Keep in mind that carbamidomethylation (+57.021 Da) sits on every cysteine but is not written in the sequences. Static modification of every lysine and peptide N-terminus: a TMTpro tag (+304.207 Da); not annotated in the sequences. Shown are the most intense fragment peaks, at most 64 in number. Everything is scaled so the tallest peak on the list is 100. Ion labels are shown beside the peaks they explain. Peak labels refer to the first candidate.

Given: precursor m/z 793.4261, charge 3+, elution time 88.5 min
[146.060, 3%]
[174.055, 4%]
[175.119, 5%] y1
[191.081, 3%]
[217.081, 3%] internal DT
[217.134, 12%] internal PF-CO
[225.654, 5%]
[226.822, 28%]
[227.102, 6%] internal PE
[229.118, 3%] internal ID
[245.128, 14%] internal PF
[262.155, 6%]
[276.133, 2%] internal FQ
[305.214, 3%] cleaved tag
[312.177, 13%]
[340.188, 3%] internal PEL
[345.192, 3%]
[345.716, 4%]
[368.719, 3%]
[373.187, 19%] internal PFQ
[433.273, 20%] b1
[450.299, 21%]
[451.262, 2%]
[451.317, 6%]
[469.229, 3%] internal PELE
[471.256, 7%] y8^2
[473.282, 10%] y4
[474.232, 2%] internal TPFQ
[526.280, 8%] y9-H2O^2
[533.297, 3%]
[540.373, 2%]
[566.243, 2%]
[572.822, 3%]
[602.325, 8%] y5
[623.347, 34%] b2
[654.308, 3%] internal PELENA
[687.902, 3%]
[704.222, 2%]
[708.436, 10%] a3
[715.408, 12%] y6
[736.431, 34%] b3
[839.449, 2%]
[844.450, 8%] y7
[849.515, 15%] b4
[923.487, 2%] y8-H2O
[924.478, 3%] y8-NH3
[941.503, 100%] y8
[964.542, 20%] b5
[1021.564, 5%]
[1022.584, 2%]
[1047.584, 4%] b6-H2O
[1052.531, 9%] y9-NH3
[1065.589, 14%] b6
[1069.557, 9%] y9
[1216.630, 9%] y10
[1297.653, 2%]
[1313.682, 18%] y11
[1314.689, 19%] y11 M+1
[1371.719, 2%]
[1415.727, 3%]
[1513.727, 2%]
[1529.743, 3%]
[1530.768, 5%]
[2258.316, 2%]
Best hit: QW(kyn)IIDTPFQPELENAIR
Reliability: fairly high, 90%
Competing matches: -
Modifications: oxidation to kynurenine on W2
Chemical formula: C102[13C]7H169N25[15N]2O32
Theoretical neutral mass: 2377.2603 Da
Precursor mass error: -1.6 ppm
Share of listed intensity explained: 76%
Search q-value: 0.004

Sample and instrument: Proteolysis: trypsin. Measurements were performed with Orbitrap Fusion Lumos as the instrument.